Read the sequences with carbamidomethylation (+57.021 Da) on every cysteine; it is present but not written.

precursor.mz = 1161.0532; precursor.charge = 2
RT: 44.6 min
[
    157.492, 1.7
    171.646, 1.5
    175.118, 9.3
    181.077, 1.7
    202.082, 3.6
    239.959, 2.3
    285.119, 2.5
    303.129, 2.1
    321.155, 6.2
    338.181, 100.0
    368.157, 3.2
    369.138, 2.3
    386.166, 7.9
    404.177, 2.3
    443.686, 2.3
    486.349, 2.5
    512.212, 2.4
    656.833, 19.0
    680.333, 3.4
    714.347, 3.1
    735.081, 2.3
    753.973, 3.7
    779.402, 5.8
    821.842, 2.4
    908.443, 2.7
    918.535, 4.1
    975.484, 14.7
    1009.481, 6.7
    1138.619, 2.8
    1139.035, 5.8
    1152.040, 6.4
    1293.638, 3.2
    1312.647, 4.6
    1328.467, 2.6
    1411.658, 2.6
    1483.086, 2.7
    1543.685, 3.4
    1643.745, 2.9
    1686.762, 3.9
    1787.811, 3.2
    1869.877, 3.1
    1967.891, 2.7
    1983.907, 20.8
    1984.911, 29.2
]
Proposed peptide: SNTTLTFEDFRTEVLNDYR
Match probability: 0.99
Modified residues: none
Chemical formula: C101H153N27O36
Calculated monoisotopic mass: 2320.0972 Da
Precursor error: -2.3 ppm
Explained intensity: 75%
Bond coverage: 11 of 18
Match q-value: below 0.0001
Protein match: 3-methyl-2-oxobutanoate dehydrogenase (2-methylpropanoyl-transferring) (Fjoh_4512, A5FBA2)
Organism: Flavobacterium johnsoniae
Peaks accounted for:
- 175.12: y_1
- 202.08: b_2
- 285.12: b_3-H2O
- 303.13: b_3
- 321.16: y_2-NH3
- 338.18: y_2
- 386.17: b_4-H2O
- 404.18: b_4
- 656.83: y_10^2+
- 680.33: y_5
- 714.35: y_11^2+
- 779.40: y_6
- 908.44: y_7
- 1009.48: y_8
- 1152.04: parent-H2O^2+
- 1312.65: y_10
- 1686.76: y_13-NH3
- 1787.81: y_14-NH3
- 1983.91: b_17
- 1984.91: b_17 13C

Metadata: Origin (species): Flavobacterium johnsoniae UW101. Digest: trypsin. Acquired on Orbitrap Fusion Lumos.